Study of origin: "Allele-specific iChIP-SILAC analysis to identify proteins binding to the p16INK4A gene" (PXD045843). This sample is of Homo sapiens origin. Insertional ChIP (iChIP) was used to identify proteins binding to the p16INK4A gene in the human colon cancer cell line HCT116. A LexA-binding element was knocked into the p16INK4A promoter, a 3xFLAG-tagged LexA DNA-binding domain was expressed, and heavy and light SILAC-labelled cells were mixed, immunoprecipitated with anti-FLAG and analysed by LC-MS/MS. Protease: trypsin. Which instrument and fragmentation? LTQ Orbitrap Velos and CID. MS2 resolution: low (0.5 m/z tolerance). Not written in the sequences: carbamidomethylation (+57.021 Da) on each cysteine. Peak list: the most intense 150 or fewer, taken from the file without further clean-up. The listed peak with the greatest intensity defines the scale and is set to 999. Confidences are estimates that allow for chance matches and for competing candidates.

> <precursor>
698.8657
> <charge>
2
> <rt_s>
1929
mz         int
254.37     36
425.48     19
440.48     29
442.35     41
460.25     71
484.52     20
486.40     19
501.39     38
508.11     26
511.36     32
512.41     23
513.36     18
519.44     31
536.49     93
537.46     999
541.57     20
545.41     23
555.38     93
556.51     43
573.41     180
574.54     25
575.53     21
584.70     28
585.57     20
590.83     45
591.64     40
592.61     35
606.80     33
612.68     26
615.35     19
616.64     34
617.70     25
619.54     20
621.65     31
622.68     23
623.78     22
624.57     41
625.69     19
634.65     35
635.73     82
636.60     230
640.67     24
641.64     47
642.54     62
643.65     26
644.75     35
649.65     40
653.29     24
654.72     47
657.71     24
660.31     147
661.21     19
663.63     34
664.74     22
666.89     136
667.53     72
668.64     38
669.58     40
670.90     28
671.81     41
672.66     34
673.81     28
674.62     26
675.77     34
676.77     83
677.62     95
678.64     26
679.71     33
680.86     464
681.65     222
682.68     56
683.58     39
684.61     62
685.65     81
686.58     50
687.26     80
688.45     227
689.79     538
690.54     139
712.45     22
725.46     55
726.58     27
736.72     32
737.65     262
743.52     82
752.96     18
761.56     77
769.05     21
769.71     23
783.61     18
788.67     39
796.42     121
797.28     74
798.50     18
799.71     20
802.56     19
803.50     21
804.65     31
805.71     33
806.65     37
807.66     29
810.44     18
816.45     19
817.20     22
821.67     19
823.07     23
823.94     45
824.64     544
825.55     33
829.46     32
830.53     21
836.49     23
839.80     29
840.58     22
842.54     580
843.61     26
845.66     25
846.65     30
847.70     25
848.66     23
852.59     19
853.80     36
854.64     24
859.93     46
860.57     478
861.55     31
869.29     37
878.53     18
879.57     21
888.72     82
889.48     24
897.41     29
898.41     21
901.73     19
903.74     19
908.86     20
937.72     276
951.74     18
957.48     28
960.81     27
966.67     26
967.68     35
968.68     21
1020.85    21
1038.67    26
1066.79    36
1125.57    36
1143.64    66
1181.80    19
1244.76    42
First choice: GADSELSTVPSVTK[Label:13C(6)] [secure, 99%]
Modified residues: a heavy SILAC label on K14 | Precursor mass error: -1.4 ppm | Species: Homo sapiens | Measured neutral mass: 1395.717 Da | Residues the ladder does not order: G1-S4, S11-V12
Marked peaks: 254.37 [y2], 440.48 [y4], 537.46 [y5], 636.60 [y6], 737.65 [y7], 824.64 [y8], 937.72 [y9], 1066.79 [y10], 460.25 [b5], 573.41 [b6], 660.31 [b7], 761.56 [b8], 860.57 [b9], 1143.64 [b12], 1244.76 [b13], 519.44 [y5-H2O], 806.65 [y8-H2O], 442.35 [b5-H2O], 555.38 [b6-H2O], 743.52 [b8-H2O], 842.54 [b9-H2O], 545.41 [a6], 689.79 [precursor-H2O 2+], 556.51 [b6-H2O 13C], 574.54 [b6 13C], 661.21 [b7 13C], 825.55 [y8 13C], 843.61 [b9-H2O 13C], 861.55 [b9 13C]